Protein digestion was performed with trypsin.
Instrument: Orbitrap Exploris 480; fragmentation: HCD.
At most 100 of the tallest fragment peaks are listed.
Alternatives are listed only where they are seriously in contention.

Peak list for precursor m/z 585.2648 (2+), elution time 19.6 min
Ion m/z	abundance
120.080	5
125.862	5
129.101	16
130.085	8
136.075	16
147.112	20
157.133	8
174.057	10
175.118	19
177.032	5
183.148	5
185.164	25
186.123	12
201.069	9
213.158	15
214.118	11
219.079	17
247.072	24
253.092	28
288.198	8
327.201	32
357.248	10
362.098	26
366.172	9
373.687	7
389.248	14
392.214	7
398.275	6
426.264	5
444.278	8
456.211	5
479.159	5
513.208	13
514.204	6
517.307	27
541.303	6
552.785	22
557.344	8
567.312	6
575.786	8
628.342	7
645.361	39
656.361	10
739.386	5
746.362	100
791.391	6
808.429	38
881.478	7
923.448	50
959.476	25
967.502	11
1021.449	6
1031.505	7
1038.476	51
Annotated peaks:
m/z 175.118: y1 +R
m/z 288.198: y2 +I
m/z 389.248: y3 +T
m/z 517.307: y4 +Q
m/z 645.361: y5 +Q
m/z 808.429: y6 +Y
m/z 923.448: y7 +D
m/z 1038.476: y8 +D
m/z 247.072: b2 +MD
m/z 362.098: b3 +D
m/z 628.342: y5-NH3
m/z 791.391: y6-NH3
m/z 1021.449: y8-NH3
m/z 219.079: a2
m/z 136.075: Imm-Y
Best match: MDDYQQTIR (very strong)
Modifications: none
Chemical formula: C48H76N14O18S
Theoretical neutral mass: 1168.5183 Da
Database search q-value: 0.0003